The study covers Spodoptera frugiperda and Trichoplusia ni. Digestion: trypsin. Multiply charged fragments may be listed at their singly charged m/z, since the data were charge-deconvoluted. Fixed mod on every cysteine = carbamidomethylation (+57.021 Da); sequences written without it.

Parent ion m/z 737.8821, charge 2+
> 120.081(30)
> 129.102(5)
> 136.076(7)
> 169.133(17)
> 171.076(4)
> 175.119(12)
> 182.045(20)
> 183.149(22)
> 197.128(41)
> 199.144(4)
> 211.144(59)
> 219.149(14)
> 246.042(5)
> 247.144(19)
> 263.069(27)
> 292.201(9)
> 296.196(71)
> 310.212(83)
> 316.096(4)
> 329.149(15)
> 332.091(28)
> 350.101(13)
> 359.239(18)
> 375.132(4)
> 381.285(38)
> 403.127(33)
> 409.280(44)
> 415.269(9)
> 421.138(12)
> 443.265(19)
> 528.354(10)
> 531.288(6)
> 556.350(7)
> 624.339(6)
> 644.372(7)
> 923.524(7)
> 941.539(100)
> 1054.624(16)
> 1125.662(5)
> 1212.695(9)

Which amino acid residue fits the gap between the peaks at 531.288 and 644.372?
The residue mass of leucine or isoleucine (L/I) is 113.084, which matches the gap of 113.084.

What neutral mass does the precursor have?
The expression (m/z − 1.00728) × 2 evaluates to 1473.750 Da.

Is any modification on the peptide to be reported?
Yes, modified as follows: oxidation on M2.

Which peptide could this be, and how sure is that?
1. DM[+15.9949]SALPTVLGDALR, confident

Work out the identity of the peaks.
175.12: y1; 263.07: b2; 332.09: b3-18; 350.10: b3; 359.24: y3; 403.13: b4-18; 421.14: b4; 531.29: y5; 644.37: y6; 923.52: y9-18; 941.54: y9; 1054.62: y10; 1125.66: y11; 1212.70: y12

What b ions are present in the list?
b2, b3 and b4.